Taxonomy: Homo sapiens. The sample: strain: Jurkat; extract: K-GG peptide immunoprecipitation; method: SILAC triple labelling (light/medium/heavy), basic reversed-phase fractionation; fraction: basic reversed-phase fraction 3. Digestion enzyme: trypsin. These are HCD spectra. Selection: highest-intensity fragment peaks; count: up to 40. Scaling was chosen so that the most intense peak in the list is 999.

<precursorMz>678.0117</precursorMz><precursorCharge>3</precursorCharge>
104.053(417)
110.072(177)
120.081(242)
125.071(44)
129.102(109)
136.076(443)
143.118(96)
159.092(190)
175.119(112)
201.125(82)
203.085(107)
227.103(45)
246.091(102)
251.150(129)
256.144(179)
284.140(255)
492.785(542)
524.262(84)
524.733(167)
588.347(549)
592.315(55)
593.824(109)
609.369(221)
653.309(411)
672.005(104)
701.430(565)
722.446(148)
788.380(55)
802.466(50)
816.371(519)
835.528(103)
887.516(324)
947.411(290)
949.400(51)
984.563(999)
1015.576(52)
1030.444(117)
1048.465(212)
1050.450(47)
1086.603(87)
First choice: HLC[Carbamidomethyl]LEYMTPWLSNLVR (prob. 0.99)
Calculated monoisotopic mass: 2031.0070 Da; Precursor error: +3.1 ppm; Precursor neutral mass: 2031.013 Da; Residues whose order the peaks leave open: H1-L2, C3-L4, S12-V15
Interpreted peaks:
104.05  immonium M
110.07  immonium H
136.08  immonium Y
159.09  immonium W
175.12  y1+
201.13  int(LS)
251.15  b2+
256.14  int(PW-CO)
284.14  int(PW)
492.79  y8++
524.26  b4+
524.73  b8++
588.35  y5+
653.31  b5+
672.01  precursor-H2O+++
701.43  y6+
788.38  a6+
816.37  b6+
887.52  y7+
947.41  b7+
984.56  y8+
1030.44  b8-H2O+
1048.47  b8+